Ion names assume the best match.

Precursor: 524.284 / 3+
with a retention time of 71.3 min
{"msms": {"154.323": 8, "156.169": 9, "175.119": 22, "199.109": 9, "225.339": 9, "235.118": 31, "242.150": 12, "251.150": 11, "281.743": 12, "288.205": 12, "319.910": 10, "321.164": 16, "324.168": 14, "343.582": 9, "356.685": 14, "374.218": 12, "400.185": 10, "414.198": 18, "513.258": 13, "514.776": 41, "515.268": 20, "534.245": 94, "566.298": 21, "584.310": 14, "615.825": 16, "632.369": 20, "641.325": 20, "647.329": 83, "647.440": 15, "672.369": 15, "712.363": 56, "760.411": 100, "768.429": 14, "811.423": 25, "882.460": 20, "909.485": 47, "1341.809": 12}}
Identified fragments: 175.119 (y1); 242.150 (b2); 324.168 (y5++); 374.218 (y3); 400.185 (internal QD(cam)V); 414.198 (b3); 534.245 (y4); 641.325 (b5); 647.329 (y5); 712.363 (b6); 760.411 (y6); 811.423 (b7)
Suggested sequence: LQD(cam)VQAVLLC(cam)AQR (low, 50%); alternatively (cam)-LQDVQAVLLC(cam)AQR (low, 40%)

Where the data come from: The sample is from Arabidopsis thaliana. Protein cleavage by trypsin.